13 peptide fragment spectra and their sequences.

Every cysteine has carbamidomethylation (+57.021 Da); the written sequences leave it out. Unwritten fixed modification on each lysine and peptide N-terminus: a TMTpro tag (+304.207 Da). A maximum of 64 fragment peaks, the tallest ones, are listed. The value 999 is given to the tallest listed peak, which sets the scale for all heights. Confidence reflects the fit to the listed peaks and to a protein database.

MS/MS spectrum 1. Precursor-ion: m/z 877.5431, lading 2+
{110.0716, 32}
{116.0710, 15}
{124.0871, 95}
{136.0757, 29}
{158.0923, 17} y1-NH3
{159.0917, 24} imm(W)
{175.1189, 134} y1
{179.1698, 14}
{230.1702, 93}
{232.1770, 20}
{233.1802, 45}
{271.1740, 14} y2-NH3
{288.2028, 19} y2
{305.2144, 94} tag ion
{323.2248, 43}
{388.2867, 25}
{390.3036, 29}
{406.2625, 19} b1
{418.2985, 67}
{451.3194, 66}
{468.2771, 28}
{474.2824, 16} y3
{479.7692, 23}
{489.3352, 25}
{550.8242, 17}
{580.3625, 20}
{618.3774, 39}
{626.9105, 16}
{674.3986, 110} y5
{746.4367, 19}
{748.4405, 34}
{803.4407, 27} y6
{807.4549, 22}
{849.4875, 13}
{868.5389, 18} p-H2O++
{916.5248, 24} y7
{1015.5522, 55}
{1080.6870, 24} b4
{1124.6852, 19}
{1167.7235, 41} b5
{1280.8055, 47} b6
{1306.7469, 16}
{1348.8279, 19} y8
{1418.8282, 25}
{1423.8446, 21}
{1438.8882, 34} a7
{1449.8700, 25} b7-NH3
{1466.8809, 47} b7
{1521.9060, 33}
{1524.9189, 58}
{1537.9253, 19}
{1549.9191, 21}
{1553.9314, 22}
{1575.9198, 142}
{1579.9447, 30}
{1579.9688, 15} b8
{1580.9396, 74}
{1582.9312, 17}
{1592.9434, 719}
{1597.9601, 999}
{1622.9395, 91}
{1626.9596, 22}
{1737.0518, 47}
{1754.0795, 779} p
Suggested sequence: TKLESLWLR
Assignment confidence: fairly high, 90%
Also possible: none found
Calculated mass: 1753.0747 Da
Cleavages seen: 8 of 8
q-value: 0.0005

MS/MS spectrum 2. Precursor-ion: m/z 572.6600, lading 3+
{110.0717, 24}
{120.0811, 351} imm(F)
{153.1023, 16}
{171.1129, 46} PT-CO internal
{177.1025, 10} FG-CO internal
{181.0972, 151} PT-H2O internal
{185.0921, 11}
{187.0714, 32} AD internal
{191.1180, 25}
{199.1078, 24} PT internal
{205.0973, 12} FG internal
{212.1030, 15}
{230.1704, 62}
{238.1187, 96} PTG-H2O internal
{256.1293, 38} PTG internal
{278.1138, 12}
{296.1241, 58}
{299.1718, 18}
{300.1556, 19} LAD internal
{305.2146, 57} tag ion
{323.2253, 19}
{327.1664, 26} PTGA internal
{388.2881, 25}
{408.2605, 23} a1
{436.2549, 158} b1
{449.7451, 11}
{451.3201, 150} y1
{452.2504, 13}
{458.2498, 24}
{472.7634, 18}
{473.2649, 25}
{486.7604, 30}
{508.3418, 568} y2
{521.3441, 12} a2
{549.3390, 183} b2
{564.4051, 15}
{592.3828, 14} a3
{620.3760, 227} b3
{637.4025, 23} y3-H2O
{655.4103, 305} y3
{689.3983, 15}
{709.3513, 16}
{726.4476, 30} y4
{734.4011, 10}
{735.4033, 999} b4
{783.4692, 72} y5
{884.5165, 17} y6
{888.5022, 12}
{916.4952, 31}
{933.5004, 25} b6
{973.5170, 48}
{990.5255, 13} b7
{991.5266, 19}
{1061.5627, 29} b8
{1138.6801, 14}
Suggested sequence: MLADPTGAFGK
Assignment confidence: high, 99%
Also possible: none found
Calculated mass: 1714.9573 Da
Cleavages seen: 10 of 10
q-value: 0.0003

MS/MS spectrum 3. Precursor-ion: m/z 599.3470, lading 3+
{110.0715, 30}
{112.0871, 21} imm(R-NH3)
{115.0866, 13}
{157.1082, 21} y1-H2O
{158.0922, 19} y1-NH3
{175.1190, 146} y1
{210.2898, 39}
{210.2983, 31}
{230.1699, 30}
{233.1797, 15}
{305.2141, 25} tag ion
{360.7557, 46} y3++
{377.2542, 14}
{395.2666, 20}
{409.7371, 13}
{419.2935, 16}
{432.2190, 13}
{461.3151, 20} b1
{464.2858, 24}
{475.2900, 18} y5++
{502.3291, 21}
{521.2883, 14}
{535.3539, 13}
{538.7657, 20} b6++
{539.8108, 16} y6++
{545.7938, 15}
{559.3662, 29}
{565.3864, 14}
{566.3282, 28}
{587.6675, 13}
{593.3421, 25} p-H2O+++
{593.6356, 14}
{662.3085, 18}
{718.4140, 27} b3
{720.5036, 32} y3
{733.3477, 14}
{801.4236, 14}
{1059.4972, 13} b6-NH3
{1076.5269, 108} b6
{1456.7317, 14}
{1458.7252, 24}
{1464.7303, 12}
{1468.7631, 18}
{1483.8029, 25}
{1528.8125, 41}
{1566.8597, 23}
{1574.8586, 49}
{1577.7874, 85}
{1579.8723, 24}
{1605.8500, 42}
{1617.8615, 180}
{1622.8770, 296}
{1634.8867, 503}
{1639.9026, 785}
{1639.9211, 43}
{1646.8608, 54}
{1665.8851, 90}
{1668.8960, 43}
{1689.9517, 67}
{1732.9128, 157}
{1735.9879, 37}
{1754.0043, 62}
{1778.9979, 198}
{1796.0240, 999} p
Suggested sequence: RQEENDKLR
Assignment confidence: fairly high, 90%
Also possible: none found
Calculated mass: 1795.0197 Da
Cleavages seen: 5 of 8
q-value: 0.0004

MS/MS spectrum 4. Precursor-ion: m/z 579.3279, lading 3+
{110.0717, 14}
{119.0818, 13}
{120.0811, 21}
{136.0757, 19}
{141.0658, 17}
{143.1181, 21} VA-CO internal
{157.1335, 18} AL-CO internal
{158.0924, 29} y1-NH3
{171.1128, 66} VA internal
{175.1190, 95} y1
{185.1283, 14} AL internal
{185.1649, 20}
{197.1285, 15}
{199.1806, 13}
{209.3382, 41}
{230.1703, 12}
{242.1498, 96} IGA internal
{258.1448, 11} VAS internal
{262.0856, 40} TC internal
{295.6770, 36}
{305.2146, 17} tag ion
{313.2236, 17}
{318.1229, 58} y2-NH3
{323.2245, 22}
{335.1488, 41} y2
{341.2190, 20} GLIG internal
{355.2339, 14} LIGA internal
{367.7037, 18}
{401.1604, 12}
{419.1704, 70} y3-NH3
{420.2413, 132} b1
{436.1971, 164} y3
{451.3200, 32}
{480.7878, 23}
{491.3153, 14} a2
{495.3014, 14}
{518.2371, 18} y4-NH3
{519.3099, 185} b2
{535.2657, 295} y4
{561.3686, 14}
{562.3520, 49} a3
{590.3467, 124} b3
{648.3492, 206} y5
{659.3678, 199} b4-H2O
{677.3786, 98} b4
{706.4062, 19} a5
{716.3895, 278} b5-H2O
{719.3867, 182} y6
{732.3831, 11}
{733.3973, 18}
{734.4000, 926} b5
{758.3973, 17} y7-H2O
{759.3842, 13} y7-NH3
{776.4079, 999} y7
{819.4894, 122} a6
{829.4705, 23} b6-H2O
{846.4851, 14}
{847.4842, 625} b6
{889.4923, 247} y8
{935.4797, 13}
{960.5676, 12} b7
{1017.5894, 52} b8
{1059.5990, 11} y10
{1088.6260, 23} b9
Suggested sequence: DVASGLIGALVTCR
Assignment confidence: high, 99%
Also possible: none found
Calculated mass: 1734.9623 Da
Cleavages seen: 13 of 13
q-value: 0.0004

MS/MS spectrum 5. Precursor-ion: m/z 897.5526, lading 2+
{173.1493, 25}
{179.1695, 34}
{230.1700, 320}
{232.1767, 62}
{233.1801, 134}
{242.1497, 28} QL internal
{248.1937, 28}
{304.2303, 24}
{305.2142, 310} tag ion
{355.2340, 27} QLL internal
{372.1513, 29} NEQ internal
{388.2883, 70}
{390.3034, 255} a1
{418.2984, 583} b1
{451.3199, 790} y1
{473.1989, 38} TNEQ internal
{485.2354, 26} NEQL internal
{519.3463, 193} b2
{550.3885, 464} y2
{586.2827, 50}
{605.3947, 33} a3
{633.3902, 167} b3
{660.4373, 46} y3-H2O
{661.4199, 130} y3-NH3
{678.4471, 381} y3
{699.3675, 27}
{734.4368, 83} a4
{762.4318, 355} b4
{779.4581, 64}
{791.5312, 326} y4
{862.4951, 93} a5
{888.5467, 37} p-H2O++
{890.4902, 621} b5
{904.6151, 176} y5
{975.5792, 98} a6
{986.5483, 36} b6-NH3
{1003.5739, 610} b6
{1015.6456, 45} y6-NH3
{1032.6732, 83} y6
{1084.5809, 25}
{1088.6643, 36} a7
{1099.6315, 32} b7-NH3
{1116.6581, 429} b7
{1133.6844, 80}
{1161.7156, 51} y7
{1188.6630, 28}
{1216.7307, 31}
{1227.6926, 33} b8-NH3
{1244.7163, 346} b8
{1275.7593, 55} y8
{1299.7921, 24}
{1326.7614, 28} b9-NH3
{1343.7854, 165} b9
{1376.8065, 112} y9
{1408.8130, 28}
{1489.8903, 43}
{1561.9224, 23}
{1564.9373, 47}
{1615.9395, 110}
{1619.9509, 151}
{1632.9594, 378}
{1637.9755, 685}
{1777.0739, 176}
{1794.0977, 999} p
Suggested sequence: LTNEQLLQVK
Assignment confidence: high, 99%
Also possible: none found
Calculated mass: 1793.0908 Da
Cleavages seen: 9 of 9
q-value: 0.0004

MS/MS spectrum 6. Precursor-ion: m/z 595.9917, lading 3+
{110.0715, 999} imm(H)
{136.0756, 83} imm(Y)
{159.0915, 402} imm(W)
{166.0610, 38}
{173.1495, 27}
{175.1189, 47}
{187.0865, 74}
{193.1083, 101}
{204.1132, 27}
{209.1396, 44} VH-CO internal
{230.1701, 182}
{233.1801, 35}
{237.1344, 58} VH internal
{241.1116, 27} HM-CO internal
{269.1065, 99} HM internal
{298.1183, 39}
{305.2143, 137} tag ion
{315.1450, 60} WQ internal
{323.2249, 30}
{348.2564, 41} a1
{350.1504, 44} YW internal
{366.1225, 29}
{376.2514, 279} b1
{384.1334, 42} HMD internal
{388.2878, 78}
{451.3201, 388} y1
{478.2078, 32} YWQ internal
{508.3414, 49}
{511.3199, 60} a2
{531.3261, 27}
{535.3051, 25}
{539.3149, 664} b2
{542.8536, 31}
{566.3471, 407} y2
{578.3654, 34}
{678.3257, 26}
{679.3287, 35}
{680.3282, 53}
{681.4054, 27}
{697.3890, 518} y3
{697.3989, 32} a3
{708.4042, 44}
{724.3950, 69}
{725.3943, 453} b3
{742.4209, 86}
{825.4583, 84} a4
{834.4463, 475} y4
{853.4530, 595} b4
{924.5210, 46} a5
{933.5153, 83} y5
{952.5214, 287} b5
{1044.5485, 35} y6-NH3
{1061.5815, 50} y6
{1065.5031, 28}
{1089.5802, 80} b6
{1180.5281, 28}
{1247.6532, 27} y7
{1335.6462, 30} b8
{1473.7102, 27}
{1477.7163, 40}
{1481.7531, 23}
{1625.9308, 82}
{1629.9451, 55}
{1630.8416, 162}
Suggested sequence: AYWQVHMDK
Assignment confidence: high, 99%
Also possible: none found
Calculated mass: 1784.9529 Da
Cleavages seen: 8 of 8
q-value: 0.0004

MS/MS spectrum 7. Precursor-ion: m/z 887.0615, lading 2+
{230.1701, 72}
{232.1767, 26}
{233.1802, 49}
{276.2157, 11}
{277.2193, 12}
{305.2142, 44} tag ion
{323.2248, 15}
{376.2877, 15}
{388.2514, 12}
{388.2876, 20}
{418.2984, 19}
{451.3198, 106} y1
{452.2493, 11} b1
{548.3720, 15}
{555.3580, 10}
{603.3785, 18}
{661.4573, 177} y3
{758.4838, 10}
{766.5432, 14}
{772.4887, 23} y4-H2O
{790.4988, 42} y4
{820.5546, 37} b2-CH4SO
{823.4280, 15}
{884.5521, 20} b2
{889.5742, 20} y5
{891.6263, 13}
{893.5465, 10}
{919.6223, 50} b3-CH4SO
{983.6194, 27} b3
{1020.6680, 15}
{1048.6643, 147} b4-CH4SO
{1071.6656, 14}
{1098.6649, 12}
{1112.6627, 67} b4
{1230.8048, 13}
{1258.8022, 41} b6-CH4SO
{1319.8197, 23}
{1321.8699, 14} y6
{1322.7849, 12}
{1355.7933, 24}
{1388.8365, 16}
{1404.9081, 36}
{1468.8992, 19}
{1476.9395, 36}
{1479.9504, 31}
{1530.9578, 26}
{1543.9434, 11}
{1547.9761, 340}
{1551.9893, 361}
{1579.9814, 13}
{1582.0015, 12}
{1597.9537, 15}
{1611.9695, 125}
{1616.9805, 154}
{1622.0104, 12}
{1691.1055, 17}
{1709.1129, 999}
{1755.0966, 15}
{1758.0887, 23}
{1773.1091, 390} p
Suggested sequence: M[+15.9949]KVEPLK
Assignment confidence: fairly high, 90%
Also possible: none found
Calculated mass: 1772.1052 Da
Cleavages seen: 5 of 6
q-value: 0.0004

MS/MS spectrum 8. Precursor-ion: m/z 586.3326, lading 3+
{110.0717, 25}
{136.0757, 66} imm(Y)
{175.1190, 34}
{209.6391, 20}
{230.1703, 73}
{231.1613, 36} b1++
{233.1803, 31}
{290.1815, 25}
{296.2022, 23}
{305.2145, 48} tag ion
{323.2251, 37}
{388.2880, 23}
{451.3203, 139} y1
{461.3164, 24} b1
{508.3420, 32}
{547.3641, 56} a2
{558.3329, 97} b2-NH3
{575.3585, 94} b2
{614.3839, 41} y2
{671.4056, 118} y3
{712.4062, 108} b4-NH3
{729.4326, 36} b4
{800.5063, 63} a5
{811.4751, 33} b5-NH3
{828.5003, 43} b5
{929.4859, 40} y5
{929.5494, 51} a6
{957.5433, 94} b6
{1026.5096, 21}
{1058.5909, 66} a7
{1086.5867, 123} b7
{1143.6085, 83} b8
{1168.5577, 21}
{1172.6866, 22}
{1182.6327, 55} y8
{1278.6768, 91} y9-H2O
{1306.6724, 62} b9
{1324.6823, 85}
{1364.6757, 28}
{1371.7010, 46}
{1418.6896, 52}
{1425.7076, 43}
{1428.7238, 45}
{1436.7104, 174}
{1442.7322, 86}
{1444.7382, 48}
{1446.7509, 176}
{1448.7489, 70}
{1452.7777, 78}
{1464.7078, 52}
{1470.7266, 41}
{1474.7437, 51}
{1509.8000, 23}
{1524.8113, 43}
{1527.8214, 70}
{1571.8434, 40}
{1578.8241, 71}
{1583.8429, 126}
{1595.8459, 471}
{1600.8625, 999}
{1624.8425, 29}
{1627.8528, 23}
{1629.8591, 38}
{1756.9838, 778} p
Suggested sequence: RNPGVEEGYK
Assignment confidence: high, 99%
Also possible: none found
Calculated mass: 1755.9765 Da
Cleavages seen: 8 of 9
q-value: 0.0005

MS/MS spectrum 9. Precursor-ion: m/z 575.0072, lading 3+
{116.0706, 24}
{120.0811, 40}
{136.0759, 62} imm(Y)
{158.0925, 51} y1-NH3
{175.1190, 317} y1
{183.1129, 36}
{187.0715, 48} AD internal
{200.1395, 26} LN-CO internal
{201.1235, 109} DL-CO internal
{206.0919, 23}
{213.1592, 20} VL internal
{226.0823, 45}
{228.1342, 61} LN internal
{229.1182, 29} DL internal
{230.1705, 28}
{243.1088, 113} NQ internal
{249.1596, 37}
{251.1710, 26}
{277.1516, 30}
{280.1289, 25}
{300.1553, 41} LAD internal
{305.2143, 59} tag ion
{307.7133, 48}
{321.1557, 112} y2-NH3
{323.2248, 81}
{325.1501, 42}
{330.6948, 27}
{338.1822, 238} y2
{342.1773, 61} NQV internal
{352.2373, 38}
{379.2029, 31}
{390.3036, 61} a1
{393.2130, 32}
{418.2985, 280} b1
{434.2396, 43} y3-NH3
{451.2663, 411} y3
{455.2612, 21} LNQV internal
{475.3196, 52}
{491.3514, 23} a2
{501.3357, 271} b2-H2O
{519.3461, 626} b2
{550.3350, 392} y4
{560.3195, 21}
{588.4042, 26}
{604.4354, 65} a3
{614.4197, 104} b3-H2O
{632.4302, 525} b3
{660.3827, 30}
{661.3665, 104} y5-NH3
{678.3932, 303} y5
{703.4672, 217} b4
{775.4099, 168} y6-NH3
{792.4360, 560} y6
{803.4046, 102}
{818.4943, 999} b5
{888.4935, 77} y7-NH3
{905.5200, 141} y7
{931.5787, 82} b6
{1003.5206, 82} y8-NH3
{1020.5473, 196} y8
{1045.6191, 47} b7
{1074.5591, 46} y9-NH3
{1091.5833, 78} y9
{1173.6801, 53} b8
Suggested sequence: LTLADLNQVLYR
Assignment confidence: high, 99%
Also possible: none found
Calculated mass: 1722.0001 Da
Cleavages seen: 11 of 11
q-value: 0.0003

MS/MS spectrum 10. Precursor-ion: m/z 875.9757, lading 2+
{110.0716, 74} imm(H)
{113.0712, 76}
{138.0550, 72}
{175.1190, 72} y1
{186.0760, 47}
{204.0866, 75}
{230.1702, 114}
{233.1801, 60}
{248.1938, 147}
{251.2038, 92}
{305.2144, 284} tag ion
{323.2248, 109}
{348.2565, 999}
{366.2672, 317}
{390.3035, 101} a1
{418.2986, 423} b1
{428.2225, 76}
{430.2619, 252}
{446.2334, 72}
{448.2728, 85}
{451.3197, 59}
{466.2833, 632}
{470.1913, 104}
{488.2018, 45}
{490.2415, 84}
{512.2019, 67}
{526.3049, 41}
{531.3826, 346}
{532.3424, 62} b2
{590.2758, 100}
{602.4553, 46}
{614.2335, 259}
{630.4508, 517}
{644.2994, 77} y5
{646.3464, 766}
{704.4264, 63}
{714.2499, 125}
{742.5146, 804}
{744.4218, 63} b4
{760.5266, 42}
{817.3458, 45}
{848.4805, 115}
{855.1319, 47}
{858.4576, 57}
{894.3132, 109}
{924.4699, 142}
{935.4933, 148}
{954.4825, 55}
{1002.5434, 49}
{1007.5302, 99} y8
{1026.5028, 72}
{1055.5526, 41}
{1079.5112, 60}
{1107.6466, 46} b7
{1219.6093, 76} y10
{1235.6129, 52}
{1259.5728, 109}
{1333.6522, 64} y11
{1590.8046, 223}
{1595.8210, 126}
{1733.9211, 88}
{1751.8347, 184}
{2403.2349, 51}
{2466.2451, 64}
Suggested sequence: LNPDLHLPEENR
Assignment confidence: fairly high, 90%
Also possible: none found
Calculated mass: 1749.9334 Da
Cleavages seen: 5 of 11
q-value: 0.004

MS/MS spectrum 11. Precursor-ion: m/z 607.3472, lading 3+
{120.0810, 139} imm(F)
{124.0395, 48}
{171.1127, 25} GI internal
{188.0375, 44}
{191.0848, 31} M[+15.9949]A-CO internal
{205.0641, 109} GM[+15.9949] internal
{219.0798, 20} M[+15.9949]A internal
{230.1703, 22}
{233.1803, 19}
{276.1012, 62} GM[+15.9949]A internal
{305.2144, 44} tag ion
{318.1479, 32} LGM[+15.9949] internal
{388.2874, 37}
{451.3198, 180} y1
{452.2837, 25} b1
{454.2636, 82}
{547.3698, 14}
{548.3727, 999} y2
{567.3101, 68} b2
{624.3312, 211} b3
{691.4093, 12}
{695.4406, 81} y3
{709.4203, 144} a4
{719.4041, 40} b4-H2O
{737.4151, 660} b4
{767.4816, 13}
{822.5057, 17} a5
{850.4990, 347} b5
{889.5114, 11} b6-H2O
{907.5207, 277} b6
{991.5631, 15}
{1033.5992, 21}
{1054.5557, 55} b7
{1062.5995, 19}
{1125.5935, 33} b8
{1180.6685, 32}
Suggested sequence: FDGILGM[+15.9949]AFPK
Assignment confidence: high, 99%
Also possible: none found
Calculated mass: 1819.0199 Da
Cleavages seen: 10 of 10
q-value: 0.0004

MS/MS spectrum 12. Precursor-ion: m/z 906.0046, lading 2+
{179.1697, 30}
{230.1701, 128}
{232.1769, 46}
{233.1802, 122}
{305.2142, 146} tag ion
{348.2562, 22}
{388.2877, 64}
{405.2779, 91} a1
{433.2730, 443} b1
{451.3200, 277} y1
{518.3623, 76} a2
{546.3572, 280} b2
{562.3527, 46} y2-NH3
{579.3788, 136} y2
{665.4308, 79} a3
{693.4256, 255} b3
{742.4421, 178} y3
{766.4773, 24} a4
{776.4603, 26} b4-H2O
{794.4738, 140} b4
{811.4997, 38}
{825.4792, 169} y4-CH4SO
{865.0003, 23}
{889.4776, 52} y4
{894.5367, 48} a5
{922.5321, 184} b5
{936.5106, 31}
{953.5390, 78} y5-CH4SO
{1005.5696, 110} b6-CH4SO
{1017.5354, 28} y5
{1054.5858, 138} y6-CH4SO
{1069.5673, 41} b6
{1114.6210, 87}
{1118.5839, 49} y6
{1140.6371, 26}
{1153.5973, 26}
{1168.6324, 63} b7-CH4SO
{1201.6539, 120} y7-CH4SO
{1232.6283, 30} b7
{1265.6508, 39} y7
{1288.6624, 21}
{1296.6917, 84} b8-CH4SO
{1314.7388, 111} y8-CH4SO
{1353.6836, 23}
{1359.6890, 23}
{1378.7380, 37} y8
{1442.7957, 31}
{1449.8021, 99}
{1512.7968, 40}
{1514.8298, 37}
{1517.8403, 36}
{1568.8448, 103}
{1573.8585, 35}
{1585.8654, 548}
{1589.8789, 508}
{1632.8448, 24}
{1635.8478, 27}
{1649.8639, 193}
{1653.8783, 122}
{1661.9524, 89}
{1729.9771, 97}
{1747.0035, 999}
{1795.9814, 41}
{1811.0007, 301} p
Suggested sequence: QLFTQM[+15.9949]YQK
Assignment confidence: high, 99%
Also possible: none found
Calculated mass: 1809.9944 Da
Cleavages seen: 8 of 8
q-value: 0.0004

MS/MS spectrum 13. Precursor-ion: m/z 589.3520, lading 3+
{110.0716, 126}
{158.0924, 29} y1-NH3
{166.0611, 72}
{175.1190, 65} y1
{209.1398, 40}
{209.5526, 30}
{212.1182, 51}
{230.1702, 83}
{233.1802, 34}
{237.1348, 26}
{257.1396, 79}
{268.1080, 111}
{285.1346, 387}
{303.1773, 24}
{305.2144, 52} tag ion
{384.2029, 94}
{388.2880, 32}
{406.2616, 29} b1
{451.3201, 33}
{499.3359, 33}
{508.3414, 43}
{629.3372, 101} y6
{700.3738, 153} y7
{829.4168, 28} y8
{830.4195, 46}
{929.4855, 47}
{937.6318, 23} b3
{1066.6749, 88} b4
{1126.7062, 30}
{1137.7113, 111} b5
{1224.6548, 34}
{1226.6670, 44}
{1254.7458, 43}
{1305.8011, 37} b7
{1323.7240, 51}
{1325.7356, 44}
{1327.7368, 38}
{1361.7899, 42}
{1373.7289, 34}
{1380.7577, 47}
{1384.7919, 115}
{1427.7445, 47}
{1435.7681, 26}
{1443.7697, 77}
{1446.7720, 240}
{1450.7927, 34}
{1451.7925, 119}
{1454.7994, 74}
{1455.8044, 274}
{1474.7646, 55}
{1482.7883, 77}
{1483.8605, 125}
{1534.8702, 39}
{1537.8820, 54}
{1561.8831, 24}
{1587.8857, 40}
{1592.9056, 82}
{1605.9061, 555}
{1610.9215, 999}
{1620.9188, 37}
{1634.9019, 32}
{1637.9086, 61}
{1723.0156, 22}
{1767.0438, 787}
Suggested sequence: TKVEAPATQGR
Assignment confidence: fairly high, 90%
Also possible: none found
Calculated mass: 1765.0343 Da
Cleavages seen: 6 of 10
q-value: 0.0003

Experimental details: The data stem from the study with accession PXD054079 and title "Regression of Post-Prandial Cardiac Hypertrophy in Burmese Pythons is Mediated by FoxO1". Sample species: Python bivittatus. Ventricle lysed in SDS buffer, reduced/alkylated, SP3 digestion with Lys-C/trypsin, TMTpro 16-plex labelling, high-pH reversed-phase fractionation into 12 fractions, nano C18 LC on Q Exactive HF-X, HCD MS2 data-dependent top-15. Peptides were produced with trypsin as the protease. Acquired on Q Exactive HF-X. The software merged each recognised isotope cluster into one peak at charge 1.